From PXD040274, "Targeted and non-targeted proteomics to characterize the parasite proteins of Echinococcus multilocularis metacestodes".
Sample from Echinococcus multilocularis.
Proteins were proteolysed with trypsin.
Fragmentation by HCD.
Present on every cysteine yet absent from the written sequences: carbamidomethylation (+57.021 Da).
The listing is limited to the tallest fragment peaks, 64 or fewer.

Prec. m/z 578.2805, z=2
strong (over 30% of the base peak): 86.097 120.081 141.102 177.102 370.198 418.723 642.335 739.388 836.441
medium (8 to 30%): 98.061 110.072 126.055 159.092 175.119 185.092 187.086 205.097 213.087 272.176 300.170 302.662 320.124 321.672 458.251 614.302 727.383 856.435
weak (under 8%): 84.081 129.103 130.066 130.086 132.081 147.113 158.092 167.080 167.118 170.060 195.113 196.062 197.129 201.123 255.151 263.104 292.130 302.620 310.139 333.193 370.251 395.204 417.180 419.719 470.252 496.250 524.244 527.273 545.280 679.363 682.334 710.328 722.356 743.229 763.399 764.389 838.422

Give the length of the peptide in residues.
Number of residues: 10.

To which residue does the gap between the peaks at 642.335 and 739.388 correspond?
gap=97.053; residue=proline (P); residue mass=97.053

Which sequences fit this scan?
1) GFDPPPSPWR: high, 99%

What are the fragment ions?
120.08: imm. F, 158.09: y1-NH3, 159.09: imm. W, 167.08: internal-PS-H2O, 167.12: internal-PP-CO, 175.12: y1, 177.10: a2, 185.09: internal-PS, 187.09: b2-H2O, 195.11: internal-PP, 205.10: b2, 213.09: internal-DP, 263.10: internal-FD, 292.13: a3, 310.14: internal-DPP, 320.12: b3, 321.67: y5 2+, 370.20: y6 2+, 417.18: b4, 418.72: y7 2+, 458.25: y3, 527.27: y4-H2O, 545.28: y4, 642.34: y5, 722.36: y6-NH3, 739.39: y6, 836.44: y7
Probable co-eluting peptide: LWEISGHWK [z=2] - 147.11: y1, 300.17: b2, 333.19: y2, 470.25: y3, 614.30: y5, 727.38: y6, 856.44: y7